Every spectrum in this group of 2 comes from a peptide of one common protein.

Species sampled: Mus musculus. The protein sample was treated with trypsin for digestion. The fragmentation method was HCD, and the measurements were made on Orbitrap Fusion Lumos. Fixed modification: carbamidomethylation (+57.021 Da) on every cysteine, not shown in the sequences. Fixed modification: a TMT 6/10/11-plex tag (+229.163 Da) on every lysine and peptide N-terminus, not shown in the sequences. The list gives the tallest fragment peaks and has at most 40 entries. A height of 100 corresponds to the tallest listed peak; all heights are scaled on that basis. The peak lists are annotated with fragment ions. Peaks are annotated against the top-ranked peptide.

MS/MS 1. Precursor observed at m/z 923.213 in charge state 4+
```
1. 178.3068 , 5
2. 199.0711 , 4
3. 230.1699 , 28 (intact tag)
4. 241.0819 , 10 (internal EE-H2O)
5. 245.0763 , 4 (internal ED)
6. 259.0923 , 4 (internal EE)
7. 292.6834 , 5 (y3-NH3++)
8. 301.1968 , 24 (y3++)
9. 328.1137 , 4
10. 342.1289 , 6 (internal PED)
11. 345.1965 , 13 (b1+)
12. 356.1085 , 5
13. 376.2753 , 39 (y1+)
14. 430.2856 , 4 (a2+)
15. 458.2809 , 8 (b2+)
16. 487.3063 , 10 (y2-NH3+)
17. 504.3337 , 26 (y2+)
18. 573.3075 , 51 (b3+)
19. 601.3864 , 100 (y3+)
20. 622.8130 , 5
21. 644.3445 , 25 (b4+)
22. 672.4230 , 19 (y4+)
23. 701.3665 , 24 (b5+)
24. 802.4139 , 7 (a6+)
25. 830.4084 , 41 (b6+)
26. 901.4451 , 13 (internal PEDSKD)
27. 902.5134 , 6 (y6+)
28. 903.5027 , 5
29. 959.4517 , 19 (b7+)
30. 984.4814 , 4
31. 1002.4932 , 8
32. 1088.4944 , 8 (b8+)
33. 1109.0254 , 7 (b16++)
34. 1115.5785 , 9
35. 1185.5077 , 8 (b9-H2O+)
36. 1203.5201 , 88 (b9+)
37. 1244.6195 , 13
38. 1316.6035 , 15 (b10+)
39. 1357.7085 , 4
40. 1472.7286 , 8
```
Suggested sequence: DLDAGEEEDIPEDSKDTIEIDTEAPQK, probability 0.99

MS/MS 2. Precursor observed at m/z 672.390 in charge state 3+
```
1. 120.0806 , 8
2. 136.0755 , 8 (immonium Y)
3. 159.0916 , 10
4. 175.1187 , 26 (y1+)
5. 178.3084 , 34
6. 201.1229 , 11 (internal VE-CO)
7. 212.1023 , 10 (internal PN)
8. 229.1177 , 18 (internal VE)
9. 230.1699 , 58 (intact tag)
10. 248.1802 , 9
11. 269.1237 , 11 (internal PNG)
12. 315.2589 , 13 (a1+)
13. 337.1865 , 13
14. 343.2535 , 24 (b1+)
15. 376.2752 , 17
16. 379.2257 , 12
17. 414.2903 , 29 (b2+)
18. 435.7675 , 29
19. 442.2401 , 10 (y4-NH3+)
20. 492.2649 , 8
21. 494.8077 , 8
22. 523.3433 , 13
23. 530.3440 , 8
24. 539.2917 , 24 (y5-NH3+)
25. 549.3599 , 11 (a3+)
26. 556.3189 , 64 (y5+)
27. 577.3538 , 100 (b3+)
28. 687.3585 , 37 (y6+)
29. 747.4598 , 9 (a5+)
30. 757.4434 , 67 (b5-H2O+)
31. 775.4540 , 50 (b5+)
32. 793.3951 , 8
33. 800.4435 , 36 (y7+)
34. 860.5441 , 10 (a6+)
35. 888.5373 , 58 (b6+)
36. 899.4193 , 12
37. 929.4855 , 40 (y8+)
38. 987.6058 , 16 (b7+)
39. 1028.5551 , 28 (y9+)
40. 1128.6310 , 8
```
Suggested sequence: IAYPTLVVELMPNGLR, probability 0.99

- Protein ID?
  Sodium/glucose cotransporter 1 (Slc5a1, Q8C3K6).

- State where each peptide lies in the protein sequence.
  IAYPTLVVELMPNGLR (364-379), DLDAGEEEDIPEDSKDTIEIDTEAPQK (572-598).

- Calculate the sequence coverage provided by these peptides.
  Coverage 6% (43/665 residues).